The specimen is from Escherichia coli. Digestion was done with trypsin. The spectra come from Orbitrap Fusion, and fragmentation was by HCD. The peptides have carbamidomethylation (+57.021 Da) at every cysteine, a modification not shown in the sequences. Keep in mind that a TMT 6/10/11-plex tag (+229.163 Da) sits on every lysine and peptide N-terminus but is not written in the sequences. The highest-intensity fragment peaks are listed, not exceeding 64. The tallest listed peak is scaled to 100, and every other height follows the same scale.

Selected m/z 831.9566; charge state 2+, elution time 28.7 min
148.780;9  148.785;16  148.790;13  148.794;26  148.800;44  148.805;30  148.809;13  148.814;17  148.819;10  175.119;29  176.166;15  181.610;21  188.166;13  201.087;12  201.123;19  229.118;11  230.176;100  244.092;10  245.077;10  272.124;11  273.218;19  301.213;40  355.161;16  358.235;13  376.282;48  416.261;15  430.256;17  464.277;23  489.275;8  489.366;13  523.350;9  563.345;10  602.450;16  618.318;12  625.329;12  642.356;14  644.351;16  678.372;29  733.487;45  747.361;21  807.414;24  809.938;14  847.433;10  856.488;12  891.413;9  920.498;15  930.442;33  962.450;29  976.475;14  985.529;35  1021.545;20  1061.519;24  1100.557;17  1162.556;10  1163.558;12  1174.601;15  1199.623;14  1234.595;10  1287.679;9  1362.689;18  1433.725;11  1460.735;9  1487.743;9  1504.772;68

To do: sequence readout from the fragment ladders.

For the precursor at m/z 831.9566 in charge state 2+, the neutral mass is 1661.899 Da.

Reading the y ions from the C-terminus, with water plus a proton (19.018) as the start:
y1 175.119: +156.101 = R
y3 416.261: +241.142 = tentatively L/I + Q, order unknown
y5 642.356: +226.095 = tentatively E + P, order unknown
y7 856.488: +214.132 = tentatively L/I + T, order unknown
y8 985.529: +129.041 = E
y9 1100.557: +115.028 = D
y10 1199.623: +99.066 = V
y11 1362.689: +163.066 = Y
Last y ion to MH+: 300.22 = A with the terminal +229.16

b ladder from the N-terminus, baseline proton = 1.007:
b2 464.277: +463.270 = tentatively A + Y, or F + S, or H + P, after taking off the terminal +229.16, order unknown
b3 563.345: +99.068 = V
b4 678.372: +115.027 = D
b5 807.414: +129.042 = E
b6 920.498: +113.084 = L/I
b7 1021.545: +101.047 = T

Together the steps give AYVDELT(226.095 Da)(241.142 Da)R, with each open stretch written as its mass. Read L as L or I.

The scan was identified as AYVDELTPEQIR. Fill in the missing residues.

PE accounts for the 226.095 gap (calc. 226.095).
QI accounts for the 241.142 gap (calc. 241.143).
Calculated mass 1661.883 Da; observed 1661.899 Da.

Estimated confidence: 0.99
Marked peaks: 175.119 is y(1); 355.161 is internal PEQ; 416.261 is y(3); 464.277 is b(2); 563.345 is b(3); 625.329 is y(5)-17; 642.356 is y(5); 678.372 is b(4); 807.414 is b(5); 856.488 is y(7); 920.498 is b(6); 985.529 is y(8); 1021.545 is b(7); 1100.557 is y(9); 1199.623 is y(10); 1362.689 is y(11)